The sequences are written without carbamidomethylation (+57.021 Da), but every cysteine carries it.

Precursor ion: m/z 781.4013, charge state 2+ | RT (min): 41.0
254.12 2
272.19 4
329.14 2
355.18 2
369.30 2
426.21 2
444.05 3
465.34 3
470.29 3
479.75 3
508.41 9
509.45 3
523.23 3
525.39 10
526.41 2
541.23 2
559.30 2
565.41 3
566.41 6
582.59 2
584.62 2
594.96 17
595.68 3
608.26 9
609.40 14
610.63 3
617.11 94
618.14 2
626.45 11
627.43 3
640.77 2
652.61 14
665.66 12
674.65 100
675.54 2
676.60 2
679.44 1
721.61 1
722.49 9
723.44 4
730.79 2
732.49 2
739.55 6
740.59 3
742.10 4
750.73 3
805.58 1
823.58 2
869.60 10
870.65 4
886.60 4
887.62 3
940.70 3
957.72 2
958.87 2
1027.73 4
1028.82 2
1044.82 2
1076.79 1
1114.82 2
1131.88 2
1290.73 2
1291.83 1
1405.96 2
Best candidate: VDDTSSAFITPRPR
How sure: 99%
PTMs: none
Precursor mass error: -1.0 ppm
Bonds covered: 9 of 13
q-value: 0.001
Organism: Gallus gallus
Observed mass: 1560.788 Da
Fragment ions:
- 272.19: y2
- 444.05: y7²⁺
- 508.41: y4-NH3
- 509.45: y4-NH3+i
- 525.39: y4
- 526.41: y4+i
- 566.41: y10²⁺
- 609.40: y5-NH3
- 617.11: y11²⁺
- 626.45: y5
- 627.43: y5+i
- 665.66: y12-H2O²⁺
- 674.65: y12²⁺
- 722.49: y6-NH3
- 723.44: y6-NH3+i
- 739.55: y6
- 740.59: y6+i
- 869.60: y7-NH3
- 870.65: y7-NH3+i
- 886.60: y7
- 887.62: y7+i
- 940.70: y8-NH3
- 957.72: y8
- 1027.73: y9-NH3
- 1028.82: y9-NH3+i
- 1290.73: b12
- 1291.83: b12+i

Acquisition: Sample source (organism): Gallus gallus. Sample details: strain: Lohmann Tradition laying hens; material: egg vitelline membrane; time: 28 days storage; treatment: storage at 4 °C. Cleavage enzyme: trypsin. MS/MS acquired on LTQ Orbitrap Velos. Fragments were measured at unit resolution, so match them within 0.5 m/z.